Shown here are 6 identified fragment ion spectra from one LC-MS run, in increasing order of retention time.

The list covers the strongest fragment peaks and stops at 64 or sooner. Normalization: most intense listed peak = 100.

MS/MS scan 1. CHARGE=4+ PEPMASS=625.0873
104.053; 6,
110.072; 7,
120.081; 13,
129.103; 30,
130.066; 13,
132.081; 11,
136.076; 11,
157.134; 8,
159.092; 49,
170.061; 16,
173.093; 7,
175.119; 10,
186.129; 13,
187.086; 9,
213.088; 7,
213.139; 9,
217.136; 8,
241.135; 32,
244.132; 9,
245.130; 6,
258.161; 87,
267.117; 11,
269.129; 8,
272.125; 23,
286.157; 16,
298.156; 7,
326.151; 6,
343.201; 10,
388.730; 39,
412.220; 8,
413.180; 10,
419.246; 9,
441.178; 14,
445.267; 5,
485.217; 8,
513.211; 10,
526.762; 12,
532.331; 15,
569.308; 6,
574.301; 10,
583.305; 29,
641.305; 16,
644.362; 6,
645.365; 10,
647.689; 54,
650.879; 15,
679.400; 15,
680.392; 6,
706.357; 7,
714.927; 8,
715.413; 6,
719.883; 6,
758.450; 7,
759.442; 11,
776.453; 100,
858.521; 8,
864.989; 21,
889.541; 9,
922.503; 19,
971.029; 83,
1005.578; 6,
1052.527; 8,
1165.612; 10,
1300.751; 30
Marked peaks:
m/z 104.053: imm M
m/z 120.081: imm F
m/z 159.092: imm W
m/z 175.119: y1
m/z 213.088: int(PD)
m/z 217.136: int(PF-CO)
m/z 245.130: int(PF)
m/z 258.161: a2
m/z 272.125: int(VGD)
m/z 286.157: b2
m/z 388.730: y6(2+)
m/z 412.220: int(KPGE)
m/z 419.246: y3
m/z 513.211: int(PDGGW)
m/z 532.331: y4
m/z 641.305: int(PDGGWK)
m/z 647.689: y17(3+)
m/z 650.879: y11(2+)
m/z 679.400: y5
m/z 714.927: y12(2+)
m/z 776.453: y6
m/z 864.989: y15(2+)
m/z 889.541: y7
m/z 922.503: y16(2+)
m/z 971.029: y17(2+)
m/z 1300.751: y11
Best hit: WVGDVPDGGWKPGEKLPFIMIR, 0.99
Formula: C118H177N29O29S
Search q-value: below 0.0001

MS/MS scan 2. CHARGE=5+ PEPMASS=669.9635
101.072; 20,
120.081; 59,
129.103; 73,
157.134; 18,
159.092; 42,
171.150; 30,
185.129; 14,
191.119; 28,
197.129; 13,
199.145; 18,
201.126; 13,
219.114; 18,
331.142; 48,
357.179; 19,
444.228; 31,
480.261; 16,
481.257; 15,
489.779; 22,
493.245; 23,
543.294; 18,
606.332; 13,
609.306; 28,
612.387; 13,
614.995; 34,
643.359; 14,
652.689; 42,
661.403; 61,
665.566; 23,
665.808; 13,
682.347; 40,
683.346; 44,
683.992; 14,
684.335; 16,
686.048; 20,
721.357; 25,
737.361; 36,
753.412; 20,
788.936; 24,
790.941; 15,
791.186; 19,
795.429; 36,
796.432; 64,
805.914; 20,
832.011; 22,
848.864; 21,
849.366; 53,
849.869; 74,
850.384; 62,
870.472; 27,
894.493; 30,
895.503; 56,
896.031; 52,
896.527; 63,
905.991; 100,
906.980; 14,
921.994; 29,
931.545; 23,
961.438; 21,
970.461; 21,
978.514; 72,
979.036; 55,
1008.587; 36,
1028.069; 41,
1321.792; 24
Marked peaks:
m/z 101.072: imm Q
m/z 129.103: b2(2+)
m/z 357.179: int(VQE)
m/z 493.245: y4
m/z 606.332: y5
m/z 614.995: b16(3+)
m/z 652.689: b17(3+)
m/z 721.357: y6
m/z 921.994: b16(2+)
m/z 961.438: y8-NH3
m/z 1028.069: b18(2+)
Best hit: KKDVYSGLDKHLIETDLVLTVQEDITNMK, 0.90
Formula: C147H245N37O49S
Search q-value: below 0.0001
Probable second peptide in the scan: SGWLVIGSLDYK (2+), giving b3 331.142, b4 444.228, b5 543.294, y6 682.347, y7 795.429, y8 894.493

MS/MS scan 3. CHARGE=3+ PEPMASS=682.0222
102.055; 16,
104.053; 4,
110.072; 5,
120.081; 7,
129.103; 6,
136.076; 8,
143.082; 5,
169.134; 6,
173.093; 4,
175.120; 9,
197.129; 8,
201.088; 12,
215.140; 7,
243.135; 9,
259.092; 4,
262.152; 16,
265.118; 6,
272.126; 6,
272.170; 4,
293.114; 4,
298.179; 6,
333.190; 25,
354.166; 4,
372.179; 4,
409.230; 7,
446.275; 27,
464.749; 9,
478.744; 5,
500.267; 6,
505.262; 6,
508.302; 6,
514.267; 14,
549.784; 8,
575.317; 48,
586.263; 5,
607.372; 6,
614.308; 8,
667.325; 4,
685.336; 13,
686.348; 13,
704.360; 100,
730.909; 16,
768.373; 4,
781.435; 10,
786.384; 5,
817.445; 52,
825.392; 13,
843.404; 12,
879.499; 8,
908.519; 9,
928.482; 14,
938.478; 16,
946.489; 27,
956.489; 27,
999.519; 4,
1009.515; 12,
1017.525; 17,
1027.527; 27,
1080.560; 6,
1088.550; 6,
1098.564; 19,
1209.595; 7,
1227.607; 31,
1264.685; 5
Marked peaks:
m/z 102.055: a1
m/z 110.072: imm H
m/z 136.076: imm Y
m/z 143.082: int(AA)
m/z 173.093: int(AE-CO)
m/z 175.120: y1
m/z 201.088: int(AE)
m/z 215.140: int(EI-CO)
m/z 243.135: int(EI)
m/z 259.092: int(EE)
m/z 262.152: y2
m/z 265.118: a2
m/z 272.126: int(AAE)
m/z 293.114: b2
m/z 333.190: y3
m/z 354.166: int(EIE-H2O)
m/z 372.179: int(EIE)
m/z 409.230: y7(2+)
m/z 446.275: y4
m/z 478.744: b9(2+)
m/z 505.262: b10-H2O(2+)
m/z 514.267: b10(2+)
m/z 549.784: b11(2+)
m/z 575.317: y5
m/z 586.263: b5
m/z 614.308: b12(2+)
m/z 667.325: b6-H2O
m/z 685.336: b6
m/z 686.348: y6-H2O
m/z 704.360: y6
m/z 768.373: b7-H2O
m/z 786.384: b7
m/z 817.445: y7
m/z 825.392: b8-H2O
m/z 843.404: b8
m/z 928.482: y8-H2O
m/z 938.478: b9-H2O
m/z 946.489: y8
m/z 956.489: b9
m/z 999.519: y9-H2O
m/z 1009.515: b10-H2O
m/z 1017.525: y9
m/z 1027.527: b10
m/z 1080.560: b11-H2O
m/z 1098.564: b11
m/z 1209.595: b12-H2O
m/z 1227.607: b12
Best hit: EYVGHVTGLAAEIEELASR, 0.99
Formula: C89H142N24O31
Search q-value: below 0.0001

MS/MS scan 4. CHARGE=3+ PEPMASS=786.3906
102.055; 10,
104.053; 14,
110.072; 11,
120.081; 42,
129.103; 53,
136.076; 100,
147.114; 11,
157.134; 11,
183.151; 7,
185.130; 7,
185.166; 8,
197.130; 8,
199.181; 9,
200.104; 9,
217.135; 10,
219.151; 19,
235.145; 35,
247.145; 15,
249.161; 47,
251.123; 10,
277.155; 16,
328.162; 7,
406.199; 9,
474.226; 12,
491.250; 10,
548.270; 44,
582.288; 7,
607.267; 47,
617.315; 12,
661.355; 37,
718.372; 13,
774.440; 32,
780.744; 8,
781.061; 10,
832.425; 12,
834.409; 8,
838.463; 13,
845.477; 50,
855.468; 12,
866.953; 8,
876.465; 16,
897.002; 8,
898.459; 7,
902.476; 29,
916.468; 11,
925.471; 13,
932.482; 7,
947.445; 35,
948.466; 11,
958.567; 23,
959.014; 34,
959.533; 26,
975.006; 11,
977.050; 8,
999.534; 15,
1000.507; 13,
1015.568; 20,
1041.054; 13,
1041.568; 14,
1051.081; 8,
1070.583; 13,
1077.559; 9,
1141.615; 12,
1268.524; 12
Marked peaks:
m/z 102.055: imm E
m/z 104.053: imm M
m/z 120.081: imm F
m/z 129.103: y1-H2O
m/z 136.076: imm Y
m/z 147.114: y1
m/z 219.151: a2
m/z 247.145: b2
m/z 474.226: y4-NH3
m/z 491.250: y4
m/z 548.270: y5
m/z 661.355: y6
m/z 774.440: y7
m/z 832.425: y15-NH3(2+)
m/z 845.477: y8
m/z 958.567: y9
m/z 1268.524: b11-H2O
Best hit: VFMDSPEETYSLLALIGNTEK, 0.90
Formula: C105H165N23O36S
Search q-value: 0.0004

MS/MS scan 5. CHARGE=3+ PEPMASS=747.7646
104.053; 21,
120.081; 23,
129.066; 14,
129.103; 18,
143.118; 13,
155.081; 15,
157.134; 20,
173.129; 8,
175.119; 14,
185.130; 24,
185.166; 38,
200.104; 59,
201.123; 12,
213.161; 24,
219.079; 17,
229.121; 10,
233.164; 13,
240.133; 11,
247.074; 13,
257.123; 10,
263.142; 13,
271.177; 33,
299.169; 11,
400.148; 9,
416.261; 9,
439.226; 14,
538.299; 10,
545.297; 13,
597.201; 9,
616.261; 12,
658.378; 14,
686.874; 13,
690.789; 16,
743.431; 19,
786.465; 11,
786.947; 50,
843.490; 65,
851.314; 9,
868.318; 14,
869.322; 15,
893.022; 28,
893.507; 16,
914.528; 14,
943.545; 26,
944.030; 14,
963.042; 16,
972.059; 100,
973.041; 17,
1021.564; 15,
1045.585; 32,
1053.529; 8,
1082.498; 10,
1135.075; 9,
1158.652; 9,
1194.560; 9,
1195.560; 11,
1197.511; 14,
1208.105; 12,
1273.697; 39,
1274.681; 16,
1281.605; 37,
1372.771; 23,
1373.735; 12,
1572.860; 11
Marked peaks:
m/z 104.053: imm M
m/z 129.066: b2
m/z 173.129: int(TV-CO)
m/z 175.119: y1
m/z 185.166: int(VI-CO)
m/z 200.104: b3
m/z 201.123: int(TV)
m/z 213.161: int(VI)
m/z 271.177: a4
m/z 299.169: b4
m/z 416.261: y3
m/z 439.226: b6-H2O
m/z 538.299: b7-H2O
m/z 545.297: y4
m/z 658.378: y5
m/z 686.874: y11(2+)
m/z 743.431: y12(2+)
m/z 786.947: y13(2+)
m/z 843.490: y14(2+)
m/z 893.022: y15(2+)
m/z 914.528: y7
m/z 943.545: y16(2+)
m/z 963.042: y17-H2O(2+)
m/z 972.059: y17(2+)
m/z 1045.585: y8
m/z 1158.652: y9
m/z 1273.697: y10
m/z 1372.771: y11
m/z 1572.860: y13
Best hit: AGAVGTVISLVDIMQKLELQR, 0.99
Formula: C98H173N27O30S
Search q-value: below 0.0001

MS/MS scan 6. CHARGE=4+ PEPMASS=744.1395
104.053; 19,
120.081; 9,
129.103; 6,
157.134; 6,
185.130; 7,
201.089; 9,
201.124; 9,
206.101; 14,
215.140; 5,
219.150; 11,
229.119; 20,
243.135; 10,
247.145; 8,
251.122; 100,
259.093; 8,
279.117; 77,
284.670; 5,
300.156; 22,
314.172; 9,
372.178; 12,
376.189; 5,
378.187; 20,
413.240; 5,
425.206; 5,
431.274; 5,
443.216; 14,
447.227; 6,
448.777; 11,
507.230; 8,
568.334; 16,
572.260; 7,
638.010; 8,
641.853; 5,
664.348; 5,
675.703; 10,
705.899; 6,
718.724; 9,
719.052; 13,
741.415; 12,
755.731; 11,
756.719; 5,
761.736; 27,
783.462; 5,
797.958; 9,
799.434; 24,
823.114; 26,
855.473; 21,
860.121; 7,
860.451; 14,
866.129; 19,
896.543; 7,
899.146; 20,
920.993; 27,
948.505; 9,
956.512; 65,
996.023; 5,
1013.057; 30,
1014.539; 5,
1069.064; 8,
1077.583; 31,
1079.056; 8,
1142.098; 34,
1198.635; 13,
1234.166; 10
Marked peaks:
m/z 104.053: imm M
m/z 120.081: imm F
m/z 129.103: y1-H2O
m/z 157.134: int(AL-CO)
m/z 185.130: int(AL)
m/z 201.089: int(EA)
m/z 201.124: int(LS)
m/z 215.140: int(LE-CO)
m/z 219.150: int(FV-CO)
m/z 229.119: int(VE)
m/z 243.135: int(LE)
m/z 247.145: int(FV)
m/z 251.122: a2
m/z 259.093: int(EE)
m/z 279.117: b2
m/z 284.670: y5(2+)
m/z 300.156: int(VEA)
m/z 314.172: int(EAL)
m/z 372.178: int(LEE)
m/z 376.189: int(FVE)
m/z 378.187: b3
m/z 413.240: int(VEAL)
m/z 431.274: y4
m/z 443.216: int(EALE)
m/z 447.227: int(FVEA)
m/z 448.777: y8(2+)
m/z 507.230: b4
m/z 568.334: y5
m/z 638.010: y18(3+)
m/z 641.853: y12(2+)
m/z 675.703: y19(3+)
m/z 705.899: y13(2+)
m/z 718.724: y20(3+)
m/z 719.052: y20(3+) M+1
m/z 741.415: y14(2+)
m/z 761.736: y21(3+)
m/z 783.462: y7
m/z 797.958: y15(2+)
m/z 799.434: y22(3+)
m/z 823.114: y23(3+)
m/z 855.473: y16(2+)
m/z 866.129: y24(3+)
m/z 896.543: y8
m/z 899.146: y25(3+)
m/z 920.993: y17(2+)
m/z 956.512: y18(2+)
m/z 1013.057: y19(2+)
m/z 1069.064: y20-NH3(2+)
m/z 1077.583: y20(2+)
m/z 1142.098: y21(2+)
m/z 1198.635: y22(2+)
m/z 1234.166: y23(2+)
Best hit: MFVEALEEIAMDIAKEAADLSKHAGRK, 0.99
Formula: C129H213N35O41S2
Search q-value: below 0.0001

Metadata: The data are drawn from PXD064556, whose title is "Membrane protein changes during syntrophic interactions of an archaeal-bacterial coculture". The study's record names Nitratidesulfovibrio vulgaris str. Hildenborough and Methanococcus maripaludis S2. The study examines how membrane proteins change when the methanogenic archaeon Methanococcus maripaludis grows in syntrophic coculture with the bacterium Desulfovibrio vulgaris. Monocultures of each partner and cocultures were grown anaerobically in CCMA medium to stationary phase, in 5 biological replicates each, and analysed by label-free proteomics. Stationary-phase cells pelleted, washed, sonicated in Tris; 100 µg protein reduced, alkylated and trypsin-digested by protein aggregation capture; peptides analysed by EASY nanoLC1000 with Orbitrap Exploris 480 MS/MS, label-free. Sample details: material: whole cells; medium: CCMA medium, anaerobic, 37 °C; time: stationary phase. The digesting enzyme was trypsin. Instrument: Orbitrap Exploris 480; fragmentation: HCD.